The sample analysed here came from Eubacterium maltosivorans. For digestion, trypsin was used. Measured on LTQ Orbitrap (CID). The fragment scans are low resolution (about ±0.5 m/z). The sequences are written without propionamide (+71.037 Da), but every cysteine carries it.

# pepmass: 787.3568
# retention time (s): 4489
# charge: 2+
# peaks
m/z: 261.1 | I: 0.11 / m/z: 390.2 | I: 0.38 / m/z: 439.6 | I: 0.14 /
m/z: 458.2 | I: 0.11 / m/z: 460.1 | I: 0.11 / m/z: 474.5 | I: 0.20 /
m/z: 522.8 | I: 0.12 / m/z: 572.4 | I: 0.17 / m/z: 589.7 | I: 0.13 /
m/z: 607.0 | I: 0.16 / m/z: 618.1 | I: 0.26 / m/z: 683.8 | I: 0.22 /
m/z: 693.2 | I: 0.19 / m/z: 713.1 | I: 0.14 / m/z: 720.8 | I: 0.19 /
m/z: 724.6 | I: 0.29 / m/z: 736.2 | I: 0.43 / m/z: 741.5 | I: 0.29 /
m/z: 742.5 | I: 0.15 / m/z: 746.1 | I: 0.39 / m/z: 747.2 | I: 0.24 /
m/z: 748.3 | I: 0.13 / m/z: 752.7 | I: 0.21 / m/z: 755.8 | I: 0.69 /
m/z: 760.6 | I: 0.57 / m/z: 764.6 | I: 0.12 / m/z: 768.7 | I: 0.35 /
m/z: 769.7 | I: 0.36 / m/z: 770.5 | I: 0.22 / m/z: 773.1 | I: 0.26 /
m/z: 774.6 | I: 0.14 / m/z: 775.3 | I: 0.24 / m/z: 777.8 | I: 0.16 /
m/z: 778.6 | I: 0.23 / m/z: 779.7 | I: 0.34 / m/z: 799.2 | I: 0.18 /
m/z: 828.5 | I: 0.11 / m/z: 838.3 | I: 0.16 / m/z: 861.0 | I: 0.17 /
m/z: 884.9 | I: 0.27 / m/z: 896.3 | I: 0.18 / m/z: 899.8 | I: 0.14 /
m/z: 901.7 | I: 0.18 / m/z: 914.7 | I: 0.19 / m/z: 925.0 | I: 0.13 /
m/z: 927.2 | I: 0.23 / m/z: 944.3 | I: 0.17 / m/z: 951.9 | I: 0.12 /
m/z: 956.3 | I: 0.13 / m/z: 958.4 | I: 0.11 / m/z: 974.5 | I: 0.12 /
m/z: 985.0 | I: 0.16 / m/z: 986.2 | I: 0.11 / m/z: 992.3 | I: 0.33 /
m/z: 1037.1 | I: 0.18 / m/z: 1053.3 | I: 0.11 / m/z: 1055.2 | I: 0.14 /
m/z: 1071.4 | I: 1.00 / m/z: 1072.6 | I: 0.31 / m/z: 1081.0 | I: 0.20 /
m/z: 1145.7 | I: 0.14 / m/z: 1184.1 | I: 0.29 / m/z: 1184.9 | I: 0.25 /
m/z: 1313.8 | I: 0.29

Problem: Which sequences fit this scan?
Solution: M[Oxidation]IELDGYNDNFAR
Confidence in the match: 90%

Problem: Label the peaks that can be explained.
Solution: y9 1071.4, y6 736.2, b3 390.2, y9 isotope 1072.6, y11 1313.8, b5 618.1, precursor-H2O²⁺ 778.6, b7 838.3, y8 956.3, b2 261.1

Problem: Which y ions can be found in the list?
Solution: y6, y8, y9 and y11.

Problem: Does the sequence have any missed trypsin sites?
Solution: No missed cleavages.